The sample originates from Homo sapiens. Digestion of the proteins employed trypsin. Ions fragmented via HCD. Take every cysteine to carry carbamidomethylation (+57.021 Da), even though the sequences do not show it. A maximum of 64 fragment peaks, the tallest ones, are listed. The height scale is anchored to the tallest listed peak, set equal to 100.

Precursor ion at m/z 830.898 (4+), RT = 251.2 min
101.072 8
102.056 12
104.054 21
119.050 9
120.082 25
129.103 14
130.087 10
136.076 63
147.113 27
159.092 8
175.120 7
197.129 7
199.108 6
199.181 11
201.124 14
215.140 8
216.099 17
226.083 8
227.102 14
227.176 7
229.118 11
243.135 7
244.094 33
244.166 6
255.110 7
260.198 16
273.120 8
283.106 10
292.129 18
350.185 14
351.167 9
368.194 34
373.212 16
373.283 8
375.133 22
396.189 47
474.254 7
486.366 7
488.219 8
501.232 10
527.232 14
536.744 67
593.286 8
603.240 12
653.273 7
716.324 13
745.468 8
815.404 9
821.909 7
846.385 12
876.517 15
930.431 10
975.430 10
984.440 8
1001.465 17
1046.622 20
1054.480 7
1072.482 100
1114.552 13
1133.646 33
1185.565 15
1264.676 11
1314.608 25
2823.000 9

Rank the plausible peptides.
NEMLDIVDAIYQMVGNTVELPEEENTPEK
Certainty: 99%

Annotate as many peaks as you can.
147.113 -> y1 | 373.212 -> y3 | 474.254 -> y4 | 846.385 -> y7 | 975.430 -> y8 | 1072.482 -> y9 | 536.744 -> y9(2+) | 1185.565 -> y10 | 593.286 -> y10(2+) | 1314.608 -> y11 | 244.094 -> b2 | 375.133 -> b3 | 488.219 -> b4 | 603.240 -> b5 | 716.324 -> b6 | 815.404 -> b7 | 930.431 -> b8 | 1001.465 -> b9 | 1114.552 -> b10 | 129.103 -> y1-H2O | 130.087 -> y1-NH3 | 229.118 -> y4-NH3(2+) | 1054.480 -> y9-H2O | 226.083 -> b2-H2O | 984.440 -> b9-NH3 | 216.099 -> a2 | 199.108 -> int(TP) | 201.124 -> int(TV) | 215.140 -> int(EL-CO) | 227.102 -> int(PE) | 243.135 -> int(EL) | 255.110 -> int(GNT-H2O) | 273.120 -> int(GNT) | 292.129 -> int(YQ) | 101.072 -> immonium Q | 102.056 -> immonium E | 104.054 -> immonium M | 136.076 -> immonium Y

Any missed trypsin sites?
No, none.

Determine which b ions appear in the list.
b2, b3, b4, b5, b6, b7, b8, b9 and b10.

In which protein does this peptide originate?
Neuronal calcium sensor 1 (NCS1, P62166), residues 119 to 147.